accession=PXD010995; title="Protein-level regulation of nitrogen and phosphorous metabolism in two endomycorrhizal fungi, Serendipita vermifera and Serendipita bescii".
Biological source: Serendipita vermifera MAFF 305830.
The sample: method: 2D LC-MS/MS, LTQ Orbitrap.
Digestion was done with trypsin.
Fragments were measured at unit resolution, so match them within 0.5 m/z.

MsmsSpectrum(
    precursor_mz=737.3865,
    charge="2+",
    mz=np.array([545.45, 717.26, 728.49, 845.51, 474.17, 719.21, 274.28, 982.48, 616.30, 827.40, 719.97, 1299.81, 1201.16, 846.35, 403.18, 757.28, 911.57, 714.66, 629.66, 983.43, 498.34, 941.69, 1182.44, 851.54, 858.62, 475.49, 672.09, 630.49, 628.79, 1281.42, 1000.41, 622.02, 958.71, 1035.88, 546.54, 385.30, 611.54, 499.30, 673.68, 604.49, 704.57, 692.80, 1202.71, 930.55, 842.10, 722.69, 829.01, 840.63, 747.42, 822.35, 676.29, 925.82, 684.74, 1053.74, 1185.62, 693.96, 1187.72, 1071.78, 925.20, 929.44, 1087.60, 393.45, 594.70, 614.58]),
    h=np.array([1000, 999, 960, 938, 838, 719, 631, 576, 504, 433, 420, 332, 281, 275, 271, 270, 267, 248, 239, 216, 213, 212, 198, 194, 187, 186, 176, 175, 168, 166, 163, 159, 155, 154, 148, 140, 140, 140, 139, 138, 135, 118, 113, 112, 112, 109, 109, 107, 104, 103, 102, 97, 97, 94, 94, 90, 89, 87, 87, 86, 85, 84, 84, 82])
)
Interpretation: LSADELQTAAAEVR
Estimated probability: 99%
Mods: none
Mass error: +7.7 ppm
Explained intensity: 59%
Bond coverage: 11 of 13
Taxon: Serendipita vermifera
Observed mass: 1472.758 Da
Order taken from the database: L1-A3
Annotation: y2 (274.28) | y3-H2O (385.30) | y3 (403.18) | y4 (474.17) | b5-H2O (498.34) | y5 (545.45) | y5 13C (546.54) | y6 (616.30) | y7 (717.26) | p-H2O++ (728.49) | b7 (757.28) | y8 (845.51) | y8 13C (846.35) | b8 (858.62) | b9-H2O (911.57) | b9 (929.44) | y9 (958.71) | b10-H2O (982.48) | b10-H2O 13C (983.43) | b10 (1000.41) | b11 (1071.78) | y10 (1087.60) | y11-NH3 (1185.62) | y11 (1202.71) | b13 (1299.81)